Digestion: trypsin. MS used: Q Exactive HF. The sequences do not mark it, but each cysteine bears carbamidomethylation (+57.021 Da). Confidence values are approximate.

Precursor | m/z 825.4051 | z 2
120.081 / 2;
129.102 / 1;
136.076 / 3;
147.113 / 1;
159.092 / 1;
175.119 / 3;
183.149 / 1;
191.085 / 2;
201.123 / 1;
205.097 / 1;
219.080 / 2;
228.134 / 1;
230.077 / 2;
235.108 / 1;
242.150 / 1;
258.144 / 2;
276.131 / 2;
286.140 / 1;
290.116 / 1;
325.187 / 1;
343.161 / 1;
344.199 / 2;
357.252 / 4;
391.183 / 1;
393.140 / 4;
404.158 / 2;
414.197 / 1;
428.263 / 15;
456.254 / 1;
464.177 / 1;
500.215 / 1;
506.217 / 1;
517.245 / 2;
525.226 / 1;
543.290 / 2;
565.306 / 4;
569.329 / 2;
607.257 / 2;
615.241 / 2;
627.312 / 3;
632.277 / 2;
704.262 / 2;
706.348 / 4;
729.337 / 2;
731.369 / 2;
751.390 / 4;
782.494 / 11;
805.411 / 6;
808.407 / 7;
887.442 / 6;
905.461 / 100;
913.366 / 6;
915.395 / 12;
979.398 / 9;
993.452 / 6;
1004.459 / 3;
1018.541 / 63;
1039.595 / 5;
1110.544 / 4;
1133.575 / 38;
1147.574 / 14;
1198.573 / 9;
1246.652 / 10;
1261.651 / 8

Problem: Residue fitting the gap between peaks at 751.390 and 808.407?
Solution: The interval measures 57.017 and matches glycine (G), residue mass 57.021.

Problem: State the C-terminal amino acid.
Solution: Arginine (R)

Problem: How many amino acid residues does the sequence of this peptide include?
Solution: 15 residues long.

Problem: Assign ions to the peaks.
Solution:
175.119: y1
565.306: y5
751.390: y6
808.407: y7
905.461: y8
1018.541: y9
1133.575: y10
1246.652: y11
219.080: b2
290.116: b3
404.158: b4
517.245: b5
632.277: b6
500.215: b5-NH3
615.241: b6-NH3
191.085: a2
228.134: int(NL)
343.161: int(NLD)
414.197: int(ANLD)
136.076: Y immonium
159.092: W immonium

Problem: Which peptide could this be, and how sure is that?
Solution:
  SMANLDLPGWGYGIR 99%

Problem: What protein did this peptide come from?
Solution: Alpha-1,4 glucan phosphorylase (PPAR00522_LOCUS10682, A0A7S0V133, Polytomella parva), residues 180 to 194.